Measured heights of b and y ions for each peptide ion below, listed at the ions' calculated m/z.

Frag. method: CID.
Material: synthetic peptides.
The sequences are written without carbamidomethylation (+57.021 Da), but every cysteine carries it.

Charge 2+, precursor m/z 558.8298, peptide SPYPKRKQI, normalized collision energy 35
185.09 <4%> (b2)
260.16 <5%> (y2)
336.73 <4%> (y5++)
348.16 <14%> (b3)
385.26 <32%> (y6++)
429.25 <11%> (b7++)
466.79 <100%> (y7++)
493.28 <6%> (b8++)
515.31 <19%> (y8++)
544.36 <20%> (y4)
672.45 <7%> (y5)
729.40 <4%> (b6)
769.50 <78%> (y6)
857.50 <6%> (b7)
932.57 <10%> (y7)

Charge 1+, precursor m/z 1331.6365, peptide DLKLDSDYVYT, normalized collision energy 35
470.30 <6%> (b4)
585.32 <15%> (b5)
672.36 <7%> (b6)
787.38 <28%> (b7)
950.45 <29%> (b8)
975.43 <2%> (y8)
1049.52 <99%> (b9)
1103.53 <10%> (y9)
1212.58 <100%> (b10)
1216.61 <31%> (y10)

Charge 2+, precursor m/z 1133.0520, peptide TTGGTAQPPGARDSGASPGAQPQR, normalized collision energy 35
400.23 <5%> (y3)
528.29 <1%> (y4)
599.33 <4%> (y5)
617.29 <2%> (b7)
656.35 <2%> (y6)
727.86 <1%> (y15++)
753.40 <20%> (y7)
824.91 <34%> (y17++)
840.43 <7%> (y8)
888.94 <3%> (y18++)
911.47 <3%> (y9)
924.46 <7%> (y19++)
968.49 <8%> (y10)
974.98 <4%> (y20++)
1003.49 <5%> (y21++)
1032.00 <8%> (y22++)
1055.52 <100%> (y11)
1082.53 <3%> (y23++)
1095.55 <5%> (b12)
1170.55 <10%> (y12)
1210.58 <66%> (b13)
1297.61 <3%> (b14)
1354.63 <2%> (b15)
1397.69 <3%> (y14)
1425.67 <4%> (b16)
1454.71 <1%> (y15)
1512.70 <8%> (b17)
1648.82 <1%> (y17)
1737.82 <3%> (b20)
1847.91 <1%> (y19)
1865.87 <9%> (b21)

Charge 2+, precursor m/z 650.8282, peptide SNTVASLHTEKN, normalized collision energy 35
202.08 <9%> (b2)
261.16 <10%> (y2)
303.13 <16%> (b3)
371.20 <2%> (y6++)
390.20 <5%> (y3)
402.20 <9%> (b4)
450.23 <2%> (y8++)
456.23 <7%> (b9++)
473.24 <8%> (b5)
491.25 <30%> (y4)
499.77 <6%> (y9++)
520.75 <3%> (b10++)
550.29 <40%> (y10++)
560.27 <5%> (b6)
584.80 <38%> (b11++)
607.31 <16%> (y11++)
628.30 <56%> (y5)
673.35 <5%> (b7)
741.39 <20%> (y6)
810.41 <38%> (b8)
828.42 <62%> (y7)
899.46 <100%> (y8)
911.46 <16%> (b9)
998.53 <24%> (y9)
1040.50 <47%> (b10)
1099.57 <12%> (y10)
1168.60 <8%> (b11)

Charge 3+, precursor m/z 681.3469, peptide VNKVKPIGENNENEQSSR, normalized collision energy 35
214.12 <5%> (b2)
262.15 <4%> (y2)
342.21 <8%> (b3)
349.18 <15%> (y3)
390.26 <2%> (b7++)
418.77 <1%> (b8++)
425.19 <2%> (y7++)
441.28 <24%> (b4)
477.24 <23%> (y4)
482.21 <6%> (y8++)
483.29 <7%> (b9++)
539.23 <8%> (y9++)
540.31 <14%> (b10++)
569.38 <13%> (b5)
597.34 <20%> (b11++)
603.75 <5%> (y10++)
606.28 <20%> (y5)
632.26 <12%> (y11++)
661.86 <31%> (b12++)
666.43 <17%> (b6)
688.81 <1%> (y12++)
718.88 <11%> (b13++)
720.33 <56%> (y6)
737.33 <70%> (y13++)
779.51 <12%> (b7)
783.40 <17%> (b14++)
801.38 <44%> (y14++)
836.54 <4%> (b8)
847.43 <11%> (b15++)
849.37 <25%> (y7)
850.91 <100%> (y15++)
890.94 <7%> (b16++)
914.96 <69%> (y16++)
934.46 <5%> (b17++)
963.41 <24%> (y8)
965.58 <11%> (b9)
971.98 <6%> (y17++)
1077.46 <6%> (y9)
1079.62 <5%> (b10)
1193.66 <1%> (b11)
1206.50 <2%> (y10)
1263.52 <4%> (y11)

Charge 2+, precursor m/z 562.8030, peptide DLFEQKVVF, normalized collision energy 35
166.09 <20%> (y1)
229.12 <5%> (b2)
265.15 <27%> (y2)
376.19 <6%> (b3)
430.73 <27%> (b7++)
448.75 <20%> (y7++)
480.26 <86%> (b8++)
492.32 <4%> (y4)
505.23 <7%> (b4)
620.38 <6%> (y5)
633.29 <4%> (b5)
749.42 <12%> (y6)
761.38 <6%> (b6)
860.45 <73%> (b7)
896.49 <13%> (y7)
959.52 <100%> (b8)

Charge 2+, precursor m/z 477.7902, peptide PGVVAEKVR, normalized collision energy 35
155.08 <28%> (b2)
175.12 <9%> (y1)
254.15 <54%> (b3)
274.19 <9%> (y2)
301.68 <3%> (y5++)
351.22 <12%> (y6++)
353.22 <20%> (b4)
400.75 <25%> (y7++)
402.28 <26%> (y3)
424.26 <9%> (b5)
429.26 <42%> (y8++)
531.32 <34%> (y4)
553.30 <10%> (b6)
602.36 <100%> (y5)
681.39 <5%> (b7)
701.43 <75%> (y6)
780.46 <5%> (b8)
800.50 <10%> (y7)
857.52 <17%> (y8)

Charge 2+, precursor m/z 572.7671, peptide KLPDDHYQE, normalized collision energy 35
242.19 <16%> (b2)
276.12 <4%> (y2)
353.68 <2%> (b6++)
435.21 <4%> (b7++)
439.18 <8%> (y3)
452.18 <14%> (y7++)
454.27 <10%> (b4)
499.24 <55%> (b8++)
508.72 <14%> (y8++)
576.24 <4%> (y4)
691.27 <11%> (y5)
706.35 <14%> (b6)
806.30 <3%> (y6)
869.42 <24%> (b7)
903.35 <100%> (y7)
997.47 <4%> (b8)
1016.43 <19%> (y8)

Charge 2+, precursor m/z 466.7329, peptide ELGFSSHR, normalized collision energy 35
175.12 <11%> (y1)
243.13 <17%> (b2)
300.16 <4%> (b3)
312.18 <10%> (y2)
317.16 <7%> (y5++)
345.67 <69%> (y6++)
399.21 <23%> (y3)
402.21 <38%> (y7++)
447.22 <6%> (b4)
486.24 <87%> (y4)
534.26 <2%> (b5)
633.31 <15%> (y5)
690.33 <100%> (y6)
758.35 <7%> (b7)

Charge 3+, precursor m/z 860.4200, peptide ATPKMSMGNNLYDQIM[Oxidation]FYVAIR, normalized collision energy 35
288.20 <10%> (y2)
311.19 <1%> (y5++)
359.24 <44%> (y3)
374.18 <1%> (b7++)
384.72 <1%> (y6++)
398.24 <1%> (b4)
458.31 <34%> (y4)
459.71 <9%> (b9++)
514.78 <9%> (y8++)
516.73 <6%> (b10++)
529.28 <4%> (b5)
573.28 <16%> (b11++)
578.81 <6%> (y9++)
616.31 <9%> (b6)
621.37 <41%> (y5)
636.33 <11%> (y10++)
654.81 <18%> (b12++)
712.32 <14%> (b13++)
717.86 <15%> (y11++)
747.35 <18%> (b7)
768.44 <48%> (y6)
774.40 <13%> (y12++)
776.35 <24%> (b14++)
804.37 <9%> (b8)
831.42 <14%> (y13++)
832.89 <65%> (b15++)
888.44 <5%> (y14++)
906.41 <18%> (b16++)
915.48 <100%> (y7)
916.95 <52%> (y15++)
918.42 <6%> (b9)
979.94 <29%> (b17++)
982.47 <29%> (y16++)
1025.99 <6%> (y17++)
1028.56 <38%> (y8)
1032.46 <10%> (b10)
1061.48 <28%> (b18++)
1091.51 <5%> (y18++)
1111.01 <63%> (b19++)
1145.54 <22%> (b11)
1146.53 <38%> (b20++)
1155.56 <1%> (y19++)
1156.62 <18%> (y9)
1203.07 <63%> (b21++)
1204.08 <54%> (y20++)
1254.61 <6%> (y21++)
1271.65 <51%> (y10)
1308.61 <15%> (b12)
1423.63 <8%> (b13)
1434.71 <27%> (y11)
1551.69 <4%> (b14)
1664.78 <4%> (b15)